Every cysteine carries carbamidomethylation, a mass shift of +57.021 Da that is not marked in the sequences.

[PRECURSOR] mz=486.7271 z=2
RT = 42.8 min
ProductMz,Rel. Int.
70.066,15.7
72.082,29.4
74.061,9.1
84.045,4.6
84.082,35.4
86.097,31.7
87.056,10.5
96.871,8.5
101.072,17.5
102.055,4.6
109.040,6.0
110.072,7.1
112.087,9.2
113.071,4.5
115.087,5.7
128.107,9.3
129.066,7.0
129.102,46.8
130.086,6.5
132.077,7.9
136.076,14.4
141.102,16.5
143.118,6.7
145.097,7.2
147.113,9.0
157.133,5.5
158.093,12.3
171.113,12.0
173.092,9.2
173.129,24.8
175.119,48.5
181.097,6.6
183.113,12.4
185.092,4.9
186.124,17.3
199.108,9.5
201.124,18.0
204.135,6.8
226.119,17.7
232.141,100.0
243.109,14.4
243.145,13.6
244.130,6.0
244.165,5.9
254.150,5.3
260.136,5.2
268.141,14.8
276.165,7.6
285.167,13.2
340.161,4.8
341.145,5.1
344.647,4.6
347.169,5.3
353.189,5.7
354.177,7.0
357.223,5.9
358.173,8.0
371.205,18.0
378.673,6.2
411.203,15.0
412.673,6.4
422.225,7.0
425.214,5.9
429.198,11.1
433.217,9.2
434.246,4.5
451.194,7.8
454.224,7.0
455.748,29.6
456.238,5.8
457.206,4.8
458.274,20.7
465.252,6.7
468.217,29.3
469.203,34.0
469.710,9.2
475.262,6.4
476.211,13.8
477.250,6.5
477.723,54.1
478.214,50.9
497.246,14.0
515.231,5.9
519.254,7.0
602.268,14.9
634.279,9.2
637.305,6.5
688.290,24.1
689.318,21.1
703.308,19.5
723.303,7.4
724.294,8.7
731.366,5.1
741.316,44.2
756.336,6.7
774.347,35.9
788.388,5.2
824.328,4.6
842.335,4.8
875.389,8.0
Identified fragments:
* 175.119 = y1 +R
* 232.141 = y2 +G
* 347.169 = y3 +D
* 476.211 = y4 +E
* 688.290 = y6 +PD
* 344.647 = y6^2
* 285.167 = b2 +QR
* 497.246 = b4 +PD
* 741.316 = b6 +ED
* 158.093 = y1-NH3
* 268.141 = b2-NH3
* 723.303 = b6-H2O
* 724.294 = b6-NH3
* 101.072 = a1
* 477.723 = p-H2O^2
* 478.214 = p-NH3^2
* 70.066 = Imm-P
* 84.045 = Imm-E-H2O
* 102.055 = Imm-E
* 112.087 = Imm-R-NH3
Ranking:
  QRPDEDGR (very strong)
Elemental formula: C37H61N15O16
Monoisotopic mass: 971.4421 Da
Explained intensity: 34%
Bond coverage: 5 of 7
Residues whose order the peaks leave open: Q1-R2, P3-D4

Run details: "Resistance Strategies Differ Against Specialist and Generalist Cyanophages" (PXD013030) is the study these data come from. Sample conditions: organism: Synechococcus; treatment: cyanophage infection. Peptides were generated by digestion with trypsin. The instrument was Q Exactive, and the fragmentation method was HCD.